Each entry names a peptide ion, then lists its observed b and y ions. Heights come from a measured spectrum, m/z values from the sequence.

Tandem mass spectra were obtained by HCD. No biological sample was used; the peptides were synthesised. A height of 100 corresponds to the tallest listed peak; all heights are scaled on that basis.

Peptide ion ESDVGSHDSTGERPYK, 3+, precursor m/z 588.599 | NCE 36
(147.113,9) (y1)
(217.082,4) (b2)
(310.176,5) (y2)
(332.109,11) (b3)
(375.201,2) (y6++)
(407.229,16) (y3)
(425.725,2) (y7++)
(469.241,2) (y8++)
(526.754,6) (y9++)
(563.330,12) (y4)
(595.283,63) (y10++)
(638.799,22) (y11++)
(667.310,100) (y12++)
(692.373,7) (y5)
(716.844,31) (y13++)
(749.394,35) (y6)
(774.358,20) (y14++)
(817.874,13) (y15++)
(850.442,25) (y7)
(937.474,67) (y8)
(1052.501,67) (y9)
(1189.560,6) (y10)
(1333.613,2) (y12)

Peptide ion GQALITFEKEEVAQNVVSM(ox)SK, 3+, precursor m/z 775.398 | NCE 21
(147.113,4) (y1)
(186.087,33) (b2)
(234.145,8) (y2)
(257.124,41) (b3)
(370.208,38) (b4)
(381.180,9) (y3)
(454.729,7) (y8++)
(468.212,38) (y4)
(483.293,29) (b5)
(490.247,13) (y9++)
(539.782,6) (y10++)
(559.298,3) (b10++)
(567.281,66) (y5)
(584.340,11) (b6)
(623.819,16) (b11++)
(666.349,21) (y6)
(673.354,18) (b12++)
(708.872,16) (b13++)
(731.409,4) (b7)
(732.872,9) (y13++)
(772.901,17) (b14++)
(780.392,43) (y7)
(797.393,13) (y14++)
(829.923,30) (b15++)
(860.451,5) (b8)
(870.927,35) (y15++)
(879.457,44) (b16++)
(908.451,27) (y8)
(921.451,100) (y16++)
(928.991,14) (b17++)
(972.507,5) (b18++)
(977.993,70) (y17++)
(979.488,41) (y9)
(1034.535,36) (y18++)
(1046.025,2) (b19++)
(1070.054,45) (y19++)
(1078.556,7) (y10)
(1089.541,2) (b20++)
(1117.589,4) (b10)
(1246.631,12) (b11)
(1336.641,3) (y12)
(1345.700,11) (b12)
(1416.737,10) (b13)

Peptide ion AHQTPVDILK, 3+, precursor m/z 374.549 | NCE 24
(147.113,23) (y1)
(187.144,1) (y3++)
(209.103,16) (b2)
(219.608,4) (b4++)
(244.658,1) (y4++)
(260.197,37) (y2)
(268.135,16) (b5++)
(317.669,1) (b6++)
(337.162,11) (b3)
(342.718,14) (y6++)
(373.281,16) (y3)
(375.182,1) (b7++)
(438.210,84) (b4)
(488.308,100) (y4)
(535.262,8) (b5)
(587.376,22) (y5)
(634.331,1) (b6)
(684.429,12) (y6)
(749.358,2) (b7)
(862.442,1) (b8)

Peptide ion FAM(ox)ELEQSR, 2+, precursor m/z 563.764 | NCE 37
(175.119,17) (y1)
(219.113,33) (b2)
(262.151,18) (y2)
(316.672,1) (y5++)
(366.148,16) (b3)
(390.210,38) (y3)
(454.711,5) (y7++)
(495.191,4) (b4)
(519.252,71) (y4)
(608.275,1) (b5)
(632.336,81) (y5)
(761.379,100) (y6)
(908.414,17) (y7)
(979.451,6) (y8)

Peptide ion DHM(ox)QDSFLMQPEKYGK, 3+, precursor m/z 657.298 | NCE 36
(147.113,7) (y1)
(204.134,11) (y2)
(253.093,22) (b2)
(361.198,13) (y6++)
(365.627,5) (b6++)
(367.198,29) (y3)
(400.129,10) (b3)
(439.161,2) (b7++)
(495.293,21) (y4)
(528.187,6) (b4)
(624.335,10) (y5)
(643.214,17) (b5)
(721.388,100) (y6)
(730.246,29) (b6)
(738.300,1) (b12++)
(877.315,39) (b7)
(980.487,14) (y8)
(990.399,34) (b8)
(1093.571,4) (y9)
(1121.439,3) (b9)

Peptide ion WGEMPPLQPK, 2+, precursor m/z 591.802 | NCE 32
(147.113,5) (y1)
(244.108,23) (b2)
(244.166,30) (y2)
(340.211,10) (y6++)
(372.224,2) (y3)
(373.151,45) (b3)
(405.731,1) (y7++)
(485.308,1) (y4)
(504.191,4) (b4)
(582.361,14) (y5)
(601.244,1) (b5)
(679.414,100) (y6)
(810.454,14) (y7)
(939.497,8) (y8)
(996.518,22) (y9)

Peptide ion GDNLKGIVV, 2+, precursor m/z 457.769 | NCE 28
(118.086,76) (y1)
(173.056,7) (b2)
(217.155,27) (y2)
(287.099,15) (b3)
(349.695,1) (b7++)
(387.260,1) (y4)
(399.229,1) (b8++)
(400.183,15) (b4)
(515.355,10) (y5)
(528.278,7) (b5)
(585.299,19) (b6)
(628.439,4) (y6)
(698.383,100) (b7)
(742.482,5) (y7)
(797.452,45) (b8)

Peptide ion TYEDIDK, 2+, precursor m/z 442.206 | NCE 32
(147.113,28) (y1)
(262.140,70) (y2)
(265.118,24) (b2)
(375.224,36) (y3)
(391.682,3) (y6++)
(394.161,1) (b3)
(490.251,33) (y4)
(509.188,1) (b4)
(619.293,100) (y5)
(782.357,37) (y6)

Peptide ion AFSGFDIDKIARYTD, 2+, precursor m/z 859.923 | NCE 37
(134.045,2) (y1)
(219.113,58) (b2)
(306.145,13) (b3)
(363.166,11) (b4)
(398.156,2) (y3)
(433.740,3) (y7++)
(547.796,6) (y9++)
(554.257,19) (y4)
(605.309,8) (y10++)
(625.294,59) (y5)
(661.349,3) (b12++)
(678.843,5) (y11++)
(707.354,8) (y12++)
(738.378,51) (y6)
(750.870,14) (y13++)
(824.404,4) (y14++)
(866.473,100) (y7)
(981.500,76) (y8)
(1094.584,57) (y9)
(1209.611,43) (y10)
(1356.679,11) (y11)
(1413.701,18) (y12)
(1500.733,26) (y13)

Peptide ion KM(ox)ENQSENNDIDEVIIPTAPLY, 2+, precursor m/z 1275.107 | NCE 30
(182.081,1) (y1)
(295.165,5) (y2)
(392.218,69) (y3)
(463.255,19) (y4)
(519.223,1) (b4)
(564.303,1) (y5)
(647.282,2) (b5)
(660.280,1) (b11++)
(661.356,100) (y6)
(717.794,3) (b12++)
(734.314,1) (b6)
(774.440,15) (y7)
(782.315,12) (b13++)
(831.849,14) (b14++)
(863.356,3) (b7)
(887.524,1) (y8)
(888.391,8) (b15++)
(944.933,3) (b16++)
(977.399,2) (b8)
(1091.442,1) (b9)
(1206.469,2) (b10)
(1319.553,2) (b11)
(1434.580,1) (b12)

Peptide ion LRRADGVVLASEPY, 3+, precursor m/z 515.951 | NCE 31
(182.081,7) (y1)
(270.192,1) (b2)
(279.134,100) (y2)
(306.682,6) (b5++)
(335.193,1) (b6++)
(384.727,2) (b7++)
(408.177,1) (y3)
(426.294,1) (b3)
(434.262,8) (b8++)
(490.804,12) (b9++)
(526.322,16) (b10++)
(569.838,19) (b11++)
(612.358,5) (b5)
(634.359,80) (b12++)
(682.886,1) (b13++)
(867.516,1) (b8)
(980.600,1) (b9)